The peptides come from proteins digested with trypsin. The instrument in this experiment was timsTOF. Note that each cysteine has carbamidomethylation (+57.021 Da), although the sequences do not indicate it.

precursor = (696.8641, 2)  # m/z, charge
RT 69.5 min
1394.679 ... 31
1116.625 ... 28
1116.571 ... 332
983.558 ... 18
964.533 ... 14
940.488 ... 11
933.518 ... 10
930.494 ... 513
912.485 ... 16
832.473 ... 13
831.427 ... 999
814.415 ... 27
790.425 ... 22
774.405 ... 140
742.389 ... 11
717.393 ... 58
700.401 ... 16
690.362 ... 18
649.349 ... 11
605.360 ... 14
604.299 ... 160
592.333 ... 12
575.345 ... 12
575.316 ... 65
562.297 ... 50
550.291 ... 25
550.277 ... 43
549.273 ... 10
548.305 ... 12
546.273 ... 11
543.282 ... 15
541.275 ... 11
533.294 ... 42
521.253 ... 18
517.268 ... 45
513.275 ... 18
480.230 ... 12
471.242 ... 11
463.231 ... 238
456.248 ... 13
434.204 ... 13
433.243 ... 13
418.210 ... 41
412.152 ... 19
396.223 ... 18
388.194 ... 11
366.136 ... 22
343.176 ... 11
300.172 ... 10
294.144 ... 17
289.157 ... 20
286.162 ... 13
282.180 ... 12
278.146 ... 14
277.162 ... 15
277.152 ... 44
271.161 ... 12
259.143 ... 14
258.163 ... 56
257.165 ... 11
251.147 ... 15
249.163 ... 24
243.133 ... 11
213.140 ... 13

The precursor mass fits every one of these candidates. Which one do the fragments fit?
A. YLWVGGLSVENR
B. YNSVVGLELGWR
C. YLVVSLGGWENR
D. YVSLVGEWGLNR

A, peptide YLWVGGLSVENR.

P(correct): 99%
Peaks accounted for: y8 = 831.427 | y9 = 930.494 | y10 = 1116.571 | b3 = 463.231 | y5 = 604.299 | y7 = 774.405 | y6 = 717.393 | b4 = 562.297 | y4 = 517.268 | b2 = 277.152 | y10-NH3^2 = 550.277 | a2 = 249.163 | y2 = 289.157 | y9-H2O = 912.485 | b2-H2O = 259.143 | int WVG = 343.176